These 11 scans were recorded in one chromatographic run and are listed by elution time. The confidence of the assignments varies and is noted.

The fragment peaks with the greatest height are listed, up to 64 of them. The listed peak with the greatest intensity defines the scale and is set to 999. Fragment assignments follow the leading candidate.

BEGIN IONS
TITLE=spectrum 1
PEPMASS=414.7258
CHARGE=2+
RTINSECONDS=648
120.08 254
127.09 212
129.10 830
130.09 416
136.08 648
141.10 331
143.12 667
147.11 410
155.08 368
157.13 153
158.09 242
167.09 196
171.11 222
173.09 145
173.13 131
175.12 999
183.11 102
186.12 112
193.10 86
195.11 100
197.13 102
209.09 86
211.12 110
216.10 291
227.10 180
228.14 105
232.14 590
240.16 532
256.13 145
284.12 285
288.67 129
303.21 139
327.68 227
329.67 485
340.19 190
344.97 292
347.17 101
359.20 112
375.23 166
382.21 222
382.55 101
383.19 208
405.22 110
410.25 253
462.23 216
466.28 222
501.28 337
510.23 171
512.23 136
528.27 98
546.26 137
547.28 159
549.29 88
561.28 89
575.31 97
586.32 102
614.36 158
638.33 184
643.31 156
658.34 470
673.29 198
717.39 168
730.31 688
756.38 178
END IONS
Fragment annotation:
129.10,y1-H2O
130.09,y1-NH3
143.12,a2
147.11,y1
171.11,b2
329.67,y5 2+
375.23,y3
561.28,y4
658.34,y5
Peptide call: VAPE(cam)VEK
Confidence in the match: 0.85
Also possible: VAPEVE(cam)K (confidence 0.05)
Calculated monoisotopic mass: 827.4389 Da

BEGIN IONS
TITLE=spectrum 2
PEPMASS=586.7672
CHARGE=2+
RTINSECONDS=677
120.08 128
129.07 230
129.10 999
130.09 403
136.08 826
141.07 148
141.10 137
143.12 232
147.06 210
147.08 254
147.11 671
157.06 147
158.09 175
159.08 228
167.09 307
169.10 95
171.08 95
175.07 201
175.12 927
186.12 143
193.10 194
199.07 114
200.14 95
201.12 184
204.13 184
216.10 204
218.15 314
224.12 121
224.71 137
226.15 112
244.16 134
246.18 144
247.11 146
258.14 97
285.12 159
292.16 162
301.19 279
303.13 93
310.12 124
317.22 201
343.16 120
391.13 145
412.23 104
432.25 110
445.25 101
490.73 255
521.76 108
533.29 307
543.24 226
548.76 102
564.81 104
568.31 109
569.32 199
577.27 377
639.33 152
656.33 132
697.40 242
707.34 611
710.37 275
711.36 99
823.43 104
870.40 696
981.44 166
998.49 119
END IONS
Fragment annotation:
129.10,y1-H2O
130.09,y1-NH3
136.08,imm Y
147.08,a2
147.11,y1
157.06,b2-H2O
175.07,b2
200.14,y2-H2O
201.12,y2-NH3
216.10,int SQ
218.15,y2
258.14,y5-H2O 2+
285.12,b3-H2O
303.13,b3
317.22,y3
391.13,int C(pam)TD
432.25,y4
490.73,y8-H2O 2+
533.29,y5
543.24,y9 2+
707.34,y6
870.40,y7
981.44,y8-NH3
Peptide call: SSQYC(pam)TDVAK
Confidence in the match: 0.90
Calculated monoisotopic mass: 1171.5179 Da

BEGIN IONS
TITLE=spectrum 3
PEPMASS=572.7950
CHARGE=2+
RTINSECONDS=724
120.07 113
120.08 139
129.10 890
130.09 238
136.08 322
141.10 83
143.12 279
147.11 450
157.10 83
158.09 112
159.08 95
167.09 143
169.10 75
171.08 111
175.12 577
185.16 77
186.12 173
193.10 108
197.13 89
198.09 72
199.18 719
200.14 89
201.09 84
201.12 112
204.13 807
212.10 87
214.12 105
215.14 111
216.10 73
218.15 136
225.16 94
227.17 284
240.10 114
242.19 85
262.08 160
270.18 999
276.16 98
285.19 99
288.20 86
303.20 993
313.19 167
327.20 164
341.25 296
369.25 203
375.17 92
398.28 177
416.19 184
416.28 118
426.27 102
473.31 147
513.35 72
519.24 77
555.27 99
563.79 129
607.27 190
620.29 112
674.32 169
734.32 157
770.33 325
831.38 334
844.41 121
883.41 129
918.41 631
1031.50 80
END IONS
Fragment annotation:
129.10,y1-H2O
130.09,y1-NH3
147.11,y1
199.18,a2
200.14,y2-H2O
201.12,y2-NH3
218.15,y2
227.17,b2
416.19,y7 2+
519.24,y4
563.79,p-H2O 2+
620.29,y5
734.32,y6
831.38,y7
918.41,y8
1031.50,y9
Peptide call: IISPNTED(cam)AK
Confidence in the match: 0.40
Also possible: IISPNTE(cam)DAK (confidence 0.35); other (confidence 0.25)

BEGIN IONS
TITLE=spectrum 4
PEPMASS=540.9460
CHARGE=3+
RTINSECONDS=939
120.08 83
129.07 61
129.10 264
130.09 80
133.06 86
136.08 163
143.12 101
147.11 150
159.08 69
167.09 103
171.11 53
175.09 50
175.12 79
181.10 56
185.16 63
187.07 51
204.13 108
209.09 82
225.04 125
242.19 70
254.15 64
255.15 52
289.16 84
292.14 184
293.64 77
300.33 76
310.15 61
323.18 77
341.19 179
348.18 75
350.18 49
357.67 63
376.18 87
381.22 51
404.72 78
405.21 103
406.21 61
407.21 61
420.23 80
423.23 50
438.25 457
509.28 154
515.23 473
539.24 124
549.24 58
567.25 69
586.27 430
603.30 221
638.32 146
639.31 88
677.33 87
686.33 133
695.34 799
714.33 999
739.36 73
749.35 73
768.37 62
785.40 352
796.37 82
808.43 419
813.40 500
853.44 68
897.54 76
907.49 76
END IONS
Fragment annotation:
129.10,y1-H2O
130.09,y1-NH3
143.12,int LG-CO
147.11,y1
159.08,int DA-CO
171.11,int LG
187.07,int DA
255.15,y4 2+
292.14,int PH(cam)
293.64,b5 2+
323.18,y2-H2O
341.19,y2
348.18,y6 2+
357.67,b6 2+
404.72,y7 2+
407.21,b7 2+
420.23,y3-H2O
438.25,y3
509.28,y4
515.23,b4
586.27,b5
638.32,y5
677.33,y6-H2O
686.33,a6
695.34,y6
714.33,b6
785.40,a7
796.37,b7-NH3
808.43,y7
813.40,b7
907.49,y8
Peptide call: RGWDAQVLGEAPH(cam)K
Confidence in the match: 0.75
Also possible: other (confidence 0.25)

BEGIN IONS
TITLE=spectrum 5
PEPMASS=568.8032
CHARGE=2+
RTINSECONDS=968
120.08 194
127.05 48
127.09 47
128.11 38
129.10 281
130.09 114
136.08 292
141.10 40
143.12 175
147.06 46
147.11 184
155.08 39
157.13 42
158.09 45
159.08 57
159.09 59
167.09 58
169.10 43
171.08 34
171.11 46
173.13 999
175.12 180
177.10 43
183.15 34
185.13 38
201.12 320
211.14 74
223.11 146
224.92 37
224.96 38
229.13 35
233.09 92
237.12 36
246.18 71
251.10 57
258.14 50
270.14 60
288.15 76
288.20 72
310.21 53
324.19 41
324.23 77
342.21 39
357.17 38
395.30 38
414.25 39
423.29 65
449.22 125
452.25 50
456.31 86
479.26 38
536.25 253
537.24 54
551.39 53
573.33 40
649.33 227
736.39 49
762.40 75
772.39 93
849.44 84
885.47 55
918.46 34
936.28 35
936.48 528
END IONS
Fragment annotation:
129.10,y1-H2O
130.09,y1-NH3
147.11,y1
173.13,a2
201.12,b2
258.14,y2-NH3
270.14,b3-H2O
288.15,b3
357.17,b4-H2O
449.22,y3
536.25,y4
649.33,y5
762.40,y6
849.44,y7
918.46,y8-H2O
936.48,y8
Peptide call: TVSSILSC(pam)QK
Confidence in the match: 0.75
Also possible: other (confidence 0.25)

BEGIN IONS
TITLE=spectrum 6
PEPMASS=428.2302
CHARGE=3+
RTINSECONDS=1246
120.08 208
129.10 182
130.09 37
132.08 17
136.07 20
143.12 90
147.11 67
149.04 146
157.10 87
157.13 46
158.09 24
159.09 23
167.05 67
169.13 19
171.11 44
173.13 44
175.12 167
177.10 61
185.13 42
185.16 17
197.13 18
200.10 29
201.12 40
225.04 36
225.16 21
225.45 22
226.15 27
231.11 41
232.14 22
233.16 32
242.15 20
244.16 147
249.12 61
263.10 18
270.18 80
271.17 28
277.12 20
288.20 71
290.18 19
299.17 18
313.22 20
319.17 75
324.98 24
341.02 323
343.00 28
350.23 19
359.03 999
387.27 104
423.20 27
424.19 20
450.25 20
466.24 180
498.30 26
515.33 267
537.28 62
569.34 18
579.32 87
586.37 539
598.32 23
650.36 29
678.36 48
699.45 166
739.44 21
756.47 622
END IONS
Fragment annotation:
120.08,imm F
129.10,a1
130.09,y1-NH3
147.11,y1
157.10,b1
226.15,y2-H2O
244.16,y2
450.25,b4
650.36,a6
678.36,b6
Peptide call: (cam)-VVHGIDVFDPK
Confidence in the match: 0.30
Also possible: VVH(cam)GIDVFDPK (confidence 0.05); other (confidence 0.65)

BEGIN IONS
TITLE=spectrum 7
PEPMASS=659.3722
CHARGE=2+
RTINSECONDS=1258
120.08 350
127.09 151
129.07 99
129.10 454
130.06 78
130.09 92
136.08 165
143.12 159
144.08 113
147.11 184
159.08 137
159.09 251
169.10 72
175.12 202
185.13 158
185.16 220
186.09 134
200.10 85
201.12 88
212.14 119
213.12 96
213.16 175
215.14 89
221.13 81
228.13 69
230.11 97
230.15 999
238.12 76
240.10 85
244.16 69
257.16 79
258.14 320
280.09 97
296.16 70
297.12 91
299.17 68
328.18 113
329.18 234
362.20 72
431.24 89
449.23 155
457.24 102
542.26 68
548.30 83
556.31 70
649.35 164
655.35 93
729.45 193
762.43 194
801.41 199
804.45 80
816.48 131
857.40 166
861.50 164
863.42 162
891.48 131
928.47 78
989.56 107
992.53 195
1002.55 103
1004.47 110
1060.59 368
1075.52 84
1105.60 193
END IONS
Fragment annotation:
129.10,y1-H2O
130.09,y1-NH3
147.11,y1
230.15,a2
257.16,y2-H2O
258.14,b2
299.17,int AQV
329.18,b3
362.20,y3
449.23,y4
457.24,b4
548.30,y5
556.31,b5
649.35,y6
762.43,y7
861.50,y8
989.56,y9
1060.59,y10
Peptide call: (cam)-SIAQVLTVSSQK
Confidence in the match: 0.65
Also possible: other (confidence 0.35)

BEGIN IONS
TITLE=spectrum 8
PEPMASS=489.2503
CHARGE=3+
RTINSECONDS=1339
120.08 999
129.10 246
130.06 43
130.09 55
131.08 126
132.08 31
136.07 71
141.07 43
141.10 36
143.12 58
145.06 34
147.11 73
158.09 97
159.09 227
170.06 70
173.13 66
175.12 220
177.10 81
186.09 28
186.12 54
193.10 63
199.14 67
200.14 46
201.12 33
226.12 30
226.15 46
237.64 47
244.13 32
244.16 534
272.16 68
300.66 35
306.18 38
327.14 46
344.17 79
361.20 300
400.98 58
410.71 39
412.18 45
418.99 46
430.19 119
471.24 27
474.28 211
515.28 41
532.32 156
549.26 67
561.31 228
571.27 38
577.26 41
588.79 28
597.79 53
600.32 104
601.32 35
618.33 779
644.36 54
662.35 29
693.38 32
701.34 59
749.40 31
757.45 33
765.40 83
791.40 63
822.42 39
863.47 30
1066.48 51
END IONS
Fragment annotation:
120.08,imm F
131.08,a1
145.06,int GS
158.09,y1-NH3
159.09,imm W
173.13,int SL-CO
175.12,y1
201.12,int SL
237.64,y3 2+
244.13,int KD
244.16,a2
272.16,b2
300.66,y5-H2O 2+
344.17,y2-NH3
361.20,y2
430.19,int KDEG
474.28,y3
515.28,b4
561.31,y4
588.79,y10-H2O 2+
597.79,y10 2+
600.32,y5-H2O
618.33,y5
701.34,b6
765.40,y6
822.42,y7
1066.48,y9
Peptide call: (cam)-TIKDEGFGSLWR
Confidence in the match: 0.70
Also possible: other (confidence 0.30)

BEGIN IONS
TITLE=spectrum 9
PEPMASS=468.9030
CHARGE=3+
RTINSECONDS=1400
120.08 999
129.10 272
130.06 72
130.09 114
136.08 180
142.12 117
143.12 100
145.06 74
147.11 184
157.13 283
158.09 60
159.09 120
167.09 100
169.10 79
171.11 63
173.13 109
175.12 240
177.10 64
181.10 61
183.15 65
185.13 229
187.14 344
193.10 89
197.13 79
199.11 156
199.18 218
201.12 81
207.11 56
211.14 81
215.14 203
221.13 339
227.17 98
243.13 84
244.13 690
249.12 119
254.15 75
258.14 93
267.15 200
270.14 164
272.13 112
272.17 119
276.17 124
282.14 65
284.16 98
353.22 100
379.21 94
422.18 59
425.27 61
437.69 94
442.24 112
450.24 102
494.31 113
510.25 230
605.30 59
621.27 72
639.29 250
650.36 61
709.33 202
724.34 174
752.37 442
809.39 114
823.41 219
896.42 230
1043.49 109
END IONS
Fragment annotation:
120.08,imm F
129.10,y1-H2O
130.09,y1-NH3
136.08,imm Y
147.11,y1
187.14,a2
197.13,b2-H2O
215.14,b2
442.24,y3
605.30,y4
752.37,y5
809.39,y6
896.42,y7
1043.49,y8
Peptide call: ITFFSGFYH(cam)TK
Confidence in the match: 0.75
Also possible: other (confidence 0.25)

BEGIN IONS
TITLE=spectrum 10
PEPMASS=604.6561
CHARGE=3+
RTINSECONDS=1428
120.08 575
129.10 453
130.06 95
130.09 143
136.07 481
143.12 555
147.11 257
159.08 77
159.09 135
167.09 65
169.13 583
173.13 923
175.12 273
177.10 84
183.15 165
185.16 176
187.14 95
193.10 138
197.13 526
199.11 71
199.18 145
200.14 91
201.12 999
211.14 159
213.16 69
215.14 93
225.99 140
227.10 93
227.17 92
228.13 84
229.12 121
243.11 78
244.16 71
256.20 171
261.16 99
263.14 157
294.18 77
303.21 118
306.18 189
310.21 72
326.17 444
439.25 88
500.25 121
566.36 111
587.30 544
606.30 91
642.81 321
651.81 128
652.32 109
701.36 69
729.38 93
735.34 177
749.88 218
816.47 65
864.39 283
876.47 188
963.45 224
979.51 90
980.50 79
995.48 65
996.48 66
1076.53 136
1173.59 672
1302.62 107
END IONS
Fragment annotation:
173.13,a2
175.12,y1
201.12,b2
303.21,y2
310.21,int LPV
326.17,int PVE
439.25,int LPVE
500.25,y12 3+
587.30,y9 2+
606.30,y4
642.81,y10-H2O 2+
651.81,y10 2+
701.36,y11 2+
735.34,y5
749.88,y12 2+
864.39,y6
963.45,y7
1076.53,y8
1173.59,y9
1302.62,y10
Peptide call: SLLPVEPLVEEC(cam)E(me)KR
Confidence in the match: 0.80
Also possible: other (confidence 0.20)

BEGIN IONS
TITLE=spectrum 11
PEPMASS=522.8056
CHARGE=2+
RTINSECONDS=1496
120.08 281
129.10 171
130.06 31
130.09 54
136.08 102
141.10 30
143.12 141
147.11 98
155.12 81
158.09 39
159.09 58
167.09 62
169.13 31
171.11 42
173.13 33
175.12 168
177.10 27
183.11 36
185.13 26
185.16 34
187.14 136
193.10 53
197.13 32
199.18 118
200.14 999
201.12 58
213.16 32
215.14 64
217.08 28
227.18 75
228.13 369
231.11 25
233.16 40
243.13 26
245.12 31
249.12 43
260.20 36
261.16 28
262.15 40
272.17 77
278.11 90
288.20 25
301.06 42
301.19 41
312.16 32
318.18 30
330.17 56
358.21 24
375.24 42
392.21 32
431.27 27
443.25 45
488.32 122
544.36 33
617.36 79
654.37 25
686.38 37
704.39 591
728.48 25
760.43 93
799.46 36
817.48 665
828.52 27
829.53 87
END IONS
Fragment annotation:
158.09,y1-NH3
173.13,int IS-CO
175.12,y1
183.11,int IS-H2O
199.18,int LI-CO
200.14,a2
201.12,int IS
215.14,int EI-CO
217.08,int SE
227.18,int LI
228.13,b2
243.13,int EI
245.12,y2-NH3
262.15,y2
312.16,int ISE-H2O
330.17,int ISE
358.21,y3-NH3
375.24,y3
443.25,int LISE
488.32,y4
617.36,y5
686.38,y6-H2O
704.39,y6
799.46,y7-H2O
817.48,y7
Peptide call: (cam)-GLISEIISR
Confidence in the match: 0.65
Also possible: other (confidence 0.35)

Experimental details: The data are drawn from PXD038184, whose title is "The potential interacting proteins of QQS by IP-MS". This one is from Arabidopsis thaliana. Sample conditions: material: anthers; time: flower stage 12-15; extract: immunoprecipitate. Digest: trypsin. The mass spectrometer used was LTQ, with HCD as the fragmentation method.